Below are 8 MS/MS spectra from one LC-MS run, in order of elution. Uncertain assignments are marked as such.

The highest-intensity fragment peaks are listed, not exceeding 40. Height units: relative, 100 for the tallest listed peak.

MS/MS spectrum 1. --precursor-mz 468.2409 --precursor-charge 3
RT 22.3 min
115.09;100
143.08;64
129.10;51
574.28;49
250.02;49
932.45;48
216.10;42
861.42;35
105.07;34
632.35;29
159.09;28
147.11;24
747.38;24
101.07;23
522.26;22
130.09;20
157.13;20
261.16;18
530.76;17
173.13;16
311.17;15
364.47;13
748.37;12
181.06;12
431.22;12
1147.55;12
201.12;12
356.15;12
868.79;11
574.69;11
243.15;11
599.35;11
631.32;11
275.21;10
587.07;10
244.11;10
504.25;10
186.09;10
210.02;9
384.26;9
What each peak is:
mz,ion
101.07,imm(Q)
115.09,a2
129.10,y1-H2O
130.09,y1-NH3
143.08,b2
147.11,y1
159.09,imm(W)
173.13,int LS-CO
186.09,int AN
201.12,int LS
216.10,int SQ
243.15,int NK
244.11,int GW
275.21,y2
431.22,y7^2
522.26,y9-NH3^2
530.76,y9^2
574.28,y10^2
632.35,y5
747.38,y6
861.42,y7
932.45,y8
1147.55,y10
Shortlist:
#1 AALSQANN[+0.9840]GWNKK (98%)

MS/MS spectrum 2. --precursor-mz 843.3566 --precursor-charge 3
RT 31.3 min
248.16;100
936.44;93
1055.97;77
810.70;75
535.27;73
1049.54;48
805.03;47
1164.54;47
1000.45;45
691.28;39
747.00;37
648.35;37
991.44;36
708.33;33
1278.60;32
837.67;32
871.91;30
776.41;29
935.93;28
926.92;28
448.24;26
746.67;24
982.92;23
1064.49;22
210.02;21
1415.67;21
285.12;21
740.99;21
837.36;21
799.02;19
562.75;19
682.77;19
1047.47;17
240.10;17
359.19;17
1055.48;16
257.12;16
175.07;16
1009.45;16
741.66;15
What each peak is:
mz,ion
175.07,b2
248.16,y2
257.12,int QQ
285.12,b3-H2O
359.19,y3-H2O
448.24,y4
535.27,y5
648.35,y6
682.77,b11^2
691.28,b12-H3PO4^2
708.33,y12^2
776.41,y7
810.70,p-H3PO4^3
837.36,p-H2O^3
837.67,p-NH3^3
935.93,y16-H3PO4^2
936.44,y8
1000.45,y17-H3PO4^2
1049.54,y9
1064.49,y18-H3PO4^2
1164.54,y10
1278.60,y11
1415.67,y12
Shortlist:
#1 SSQQEES[+79.9663]KEHNDLC[+57.0215]QLSAETK (90%)

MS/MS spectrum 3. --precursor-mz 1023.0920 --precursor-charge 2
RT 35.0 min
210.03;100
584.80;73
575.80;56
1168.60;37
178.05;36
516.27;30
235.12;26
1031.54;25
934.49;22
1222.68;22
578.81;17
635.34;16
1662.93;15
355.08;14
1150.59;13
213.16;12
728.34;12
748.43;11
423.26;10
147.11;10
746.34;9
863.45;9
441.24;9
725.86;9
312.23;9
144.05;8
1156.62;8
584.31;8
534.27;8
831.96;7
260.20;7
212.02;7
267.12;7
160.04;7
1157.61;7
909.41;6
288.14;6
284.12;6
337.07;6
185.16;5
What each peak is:
mz,ion
147.11,y1
185.16,a2
213.16,b2
312.23,b3
584.31,y5
831.96,y15^2
1222.68,y11
1662.93,y15
Shortlist:
#1 LVVAPSQKPVITIDHQATK (90%)

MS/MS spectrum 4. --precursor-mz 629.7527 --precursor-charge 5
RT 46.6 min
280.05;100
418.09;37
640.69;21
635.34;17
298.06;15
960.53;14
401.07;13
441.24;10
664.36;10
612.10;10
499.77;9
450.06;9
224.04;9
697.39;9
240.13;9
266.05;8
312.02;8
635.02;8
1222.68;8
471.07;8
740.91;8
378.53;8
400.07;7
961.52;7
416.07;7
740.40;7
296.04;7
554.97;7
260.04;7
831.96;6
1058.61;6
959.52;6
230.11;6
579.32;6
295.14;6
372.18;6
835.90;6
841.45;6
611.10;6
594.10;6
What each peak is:
mz,ion
372.18,b3
579.32,y15^3
640.69,y17^3
664.36,y18^3
697.39,y19^3
740.40,y13^2
841.45,y7
960.53,y17^2
Shortlist:
#1 EELLQTQLVVAPSQKPVITIDHQATKEK isolated at M+1 (75%)

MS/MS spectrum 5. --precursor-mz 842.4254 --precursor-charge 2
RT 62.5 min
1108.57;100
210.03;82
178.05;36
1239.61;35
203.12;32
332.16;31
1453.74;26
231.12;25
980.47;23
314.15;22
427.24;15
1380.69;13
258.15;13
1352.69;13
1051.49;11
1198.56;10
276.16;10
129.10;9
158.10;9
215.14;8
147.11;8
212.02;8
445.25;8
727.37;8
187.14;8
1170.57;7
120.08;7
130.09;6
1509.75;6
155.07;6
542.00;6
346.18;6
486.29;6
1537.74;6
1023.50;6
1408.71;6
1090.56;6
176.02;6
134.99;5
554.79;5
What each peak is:
mz,ion
120.08,imm(F)
129.10,y1-H2O
130.09,y1-NH3
147.11,y1
187.14,int TL-CO
203.12,a2
215.14,int TL
231.12,b2
258.15,y2-H2O
276.16,y2
314.15,b3-H2O
332.16,b3
346.18,int TLM
427.24,b4-H2O
445.25,b4
486.29,y4
554.79,y9^2
727.37,y12^2
1023.50,a9
1051.49,b9
1090.56,y9-H2O
1108.57,y9
1170.57,a10
1198.56,b10
1239.61,y10
1352.69,y11
1408.71,b12
1453.74,y12
1509.75,a13
1537.74,b13
Shortlist:
#1 MVTLMPVQEFPIEK, carrying a sodium ion in place of a proton (+21.982 Da) at an undetermined site (90%)

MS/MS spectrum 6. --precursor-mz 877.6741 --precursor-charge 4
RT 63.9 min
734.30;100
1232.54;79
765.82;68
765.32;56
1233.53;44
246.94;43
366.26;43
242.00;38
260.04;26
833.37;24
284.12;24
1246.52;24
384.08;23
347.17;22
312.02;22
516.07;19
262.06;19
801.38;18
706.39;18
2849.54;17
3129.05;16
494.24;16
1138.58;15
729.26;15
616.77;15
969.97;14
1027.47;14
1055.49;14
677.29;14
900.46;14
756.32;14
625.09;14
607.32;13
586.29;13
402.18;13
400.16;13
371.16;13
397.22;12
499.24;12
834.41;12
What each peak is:
mz,ion
347.17,y3
402.18,int AC[+57.0215]AV
499.24,int PAC[+57.0215]AV
586.29,b7
616.77,y12^2
677.29,y6
734.30,y7
833.37,y8
1232.54,y12
Shortlist:
#1 AGGVGMILANGASNGEGLVGDAHLIPAC[+57.0215]AVGSNEGDR isolated at M+1 (20%)
#2 AGGVGMILAN[+0.9840]GASNGEGLVGDAHLIPAC[+57.0215]AVGSNEGDR (20%)
#3 AGGVGMILANGASN[+0.9840]GEGLVGDAHLIPAC[+57.0215]AVGSNEGDR (20%)
The extra dalton could be deamidation or an isotope peak.

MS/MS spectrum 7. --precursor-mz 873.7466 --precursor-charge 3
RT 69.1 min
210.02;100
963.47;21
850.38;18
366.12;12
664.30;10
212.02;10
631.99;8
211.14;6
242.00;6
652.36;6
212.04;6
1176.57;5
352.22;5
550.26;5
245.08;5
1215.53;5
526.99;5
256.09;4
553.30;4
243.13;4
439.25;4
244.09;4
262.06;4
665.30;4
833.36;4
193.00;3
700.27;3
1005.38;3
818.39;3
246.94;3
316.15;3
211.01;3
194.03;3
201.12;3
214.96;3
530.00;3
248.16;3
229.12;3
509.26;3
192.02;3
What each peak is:
mz,ion
248.16,y2
256.09,b3-H2O
316.15,int SLD
439.25,int EPLV
550.26,y5
553.30,int PLVEN
652.36,int PLVENV
664.30,y6
833.36,y7-NH3
850.38,y7
963.47,y8
1005.38,b10
1176.57,y10
1215.53,b12
Shortlist:
#1 GTDEASLDSEPLVENVLWNGNMTK (90%)

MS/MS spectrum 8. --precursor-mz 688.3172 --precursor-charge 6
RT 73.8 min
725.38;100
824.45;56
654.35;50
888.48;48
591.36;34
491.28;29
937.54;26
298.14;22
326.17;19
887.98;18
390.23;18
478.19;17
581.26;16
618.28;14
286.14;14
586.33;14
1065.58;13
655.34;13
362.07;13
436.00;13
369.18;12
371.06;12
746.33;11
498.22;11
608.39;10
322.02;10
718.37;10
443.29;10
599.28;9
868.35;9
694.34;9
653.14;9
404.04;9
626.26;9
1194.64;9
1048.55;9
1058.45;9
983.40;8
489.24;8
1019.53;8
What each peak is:
mz,ion
298.14,int PAE
326.17,int PID
369.18,int PAEA
390.23,y4
478.19,b4
489.24,int PIDY
491.28,y5
498.22,int PAEAE
618.28,int PIDYE
654.35,y6
725.38,y7
824.45,y8
868.35,b7
937.54,y9
1194.64,y11
Shortlist:
#1 YAQDFNEDATTQPAEAETLAN[+0.9840]C[+57.0215]PIDYEQLVAYTGSVK isolated at M+1 (45%)
#2 YAQDFNEDATTQPAEAETLANC[+57.0215]PIDYEQLVAYTGSVK isolated at M+2 (30%)
#3 YAQDFNEDATTQ[+0.9840]PAEAETLANC[+57.0215]PIDYEQLVAYTGSVK isolated at M+1 (10%)
The extra dalton could be deamidation or an isotope peak.

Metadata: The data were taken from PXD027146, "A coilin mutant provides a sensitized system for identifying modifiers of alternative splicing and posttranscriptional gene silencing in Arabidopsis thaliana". The analysed material came from Arabidopsis thaliana. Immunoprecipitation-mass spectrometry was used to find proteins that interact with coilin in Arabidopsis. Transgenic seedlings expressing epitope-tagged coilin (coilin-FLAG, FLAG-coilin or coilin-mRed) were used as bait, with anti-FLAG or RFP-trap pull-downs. Experimental condition: strain: Col-0; material: seedlings; time: 2 weeks old. Digested with trypsin. Spectra were acquired by HCD fragmentation; the instrument was Q Exactive.